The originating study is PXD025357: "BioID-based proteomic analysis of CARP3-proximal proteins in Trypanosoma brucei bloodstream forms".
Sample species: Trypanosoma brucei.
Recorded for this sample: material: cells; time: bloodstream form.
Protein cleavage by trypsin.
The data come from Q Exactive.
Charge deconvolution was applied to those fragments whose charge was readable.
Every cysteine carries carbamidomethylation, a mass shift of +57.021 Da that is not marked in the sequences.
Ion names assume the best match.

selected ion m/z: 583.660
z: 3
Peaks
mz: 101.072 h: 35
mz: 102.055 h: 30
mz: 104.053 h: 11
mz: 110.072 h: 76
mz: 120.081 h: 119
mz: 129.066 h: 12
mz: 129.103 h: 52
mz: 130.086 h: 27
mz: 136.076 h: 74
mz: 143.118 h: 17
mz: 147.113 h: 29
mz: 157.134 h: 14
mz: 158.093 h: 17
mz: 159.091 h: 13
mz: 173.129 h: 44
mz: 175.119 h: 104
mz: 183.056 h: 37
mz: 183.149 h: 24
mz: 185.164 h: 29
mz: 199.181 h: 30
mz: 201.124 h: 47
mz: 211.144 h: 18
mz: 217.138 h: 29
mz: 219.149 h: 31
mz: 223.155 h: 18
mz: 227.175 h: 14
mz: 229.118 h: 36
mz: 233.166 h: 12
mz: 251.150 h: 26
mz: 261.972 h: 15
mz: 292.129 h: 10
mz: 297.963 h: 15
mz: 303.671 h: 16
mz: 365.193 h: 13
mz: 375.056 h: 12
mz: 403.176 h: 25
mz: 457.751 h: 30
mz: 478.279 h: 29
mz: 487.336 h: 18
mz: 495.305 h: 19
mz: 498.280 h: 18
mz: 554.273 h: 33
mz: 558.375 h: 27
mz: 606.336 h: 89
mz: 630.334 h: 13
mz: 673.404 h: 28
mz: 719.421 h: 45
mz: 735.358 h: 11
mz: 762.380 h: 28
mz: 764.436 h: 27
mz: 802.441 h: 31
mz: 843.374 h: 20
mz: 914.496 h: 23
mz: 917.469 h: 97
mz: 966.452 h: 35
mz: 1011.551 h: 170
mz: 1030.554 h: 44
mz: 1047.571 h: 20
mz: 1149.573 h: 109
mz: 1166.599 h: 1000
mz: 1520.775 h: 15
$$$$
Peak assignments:
175.12,y1
487.34,y4
558.38,y5
673.40,y6
802.44,y7
917.47,y8
1030.55,y9
251.15,b2
365.19,b3
478.28,b4
606.34,b5
303.67,b5²⁺
719.42,b6
158.09,y1-NH3
223.16,a2
101.07,imm(Q)
102.06,imm(E)
110.07,imm(H)
Rank 1: HINLQILDEDAALKR (confidence 99%)
Formula: C76H129N23O24 | Calculated monoisotopic mass: 1747.9581 Da | Taxon: Trypanosoma brucei | Stretches of unproven order: H1-I2, A12-K14